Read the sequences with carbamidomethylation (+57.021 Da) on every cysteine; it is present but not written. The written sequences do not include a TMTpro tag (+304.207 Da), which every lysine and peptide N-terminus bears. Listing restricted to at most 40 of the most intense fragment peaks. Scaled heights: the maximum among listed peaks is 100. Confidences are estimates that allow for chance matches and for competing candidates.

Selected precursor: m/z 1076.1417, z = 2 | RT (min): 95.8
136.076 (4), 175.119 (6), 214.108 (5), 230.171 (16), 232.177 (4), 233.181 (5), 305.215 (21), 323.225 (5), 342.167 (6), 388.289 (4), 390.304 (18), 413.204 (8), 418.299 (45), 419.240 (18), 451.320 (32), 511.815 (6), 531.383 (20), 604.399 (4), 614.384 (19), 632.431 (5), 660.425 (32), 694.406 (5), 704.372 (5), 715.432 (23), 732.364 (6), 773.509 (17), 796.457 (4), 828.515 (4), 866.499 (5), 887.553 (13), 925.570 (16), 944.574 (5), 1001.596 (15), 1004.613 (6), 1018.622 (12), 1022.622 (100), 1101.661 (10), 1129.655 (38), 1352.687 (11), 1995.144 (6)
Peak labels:
451.32  y1 +K
614.38  y2 +Y
715.43  y3 +T
828.52  y4 +L
925.57  y5 +P
1022.62  y6 +P
418.30  b1 +I
531.38  b2 +I
660.43  b3 +E
773.51  b4 +L
887.55  b5 +N
944.57  b6 +G
1001.60  b7 +G
1129.66  b8 +Q
1004.61  y6-H2O
390.30  a1
632.43  a3
1101.66  a8
136.08  Y immonium
305.22  intact tag
Ranking:
* IIELNGGQPPLTYK | 0.99
Modifications: only the fixed ones | Molecular formula: C87[13C]14H165N19[15N]4O27 | Precursor mass error: +4.3 ppm | Intensity explained: 76% | Bond coverage: 13 of 13 | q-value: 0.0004 | Source protein: Cryptochrome-1 (CRY1, Q16526) | Residues: 138-151 | Taxon: Homo sapiens | Residues whose order the peaks leave open: none

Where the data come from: Experimental condition: organism: Homo sapiens; influenza A virus; strain: A549; material: cells; fraction: F13. For digestion, trypsin was used. Fragmentation technique: HCD.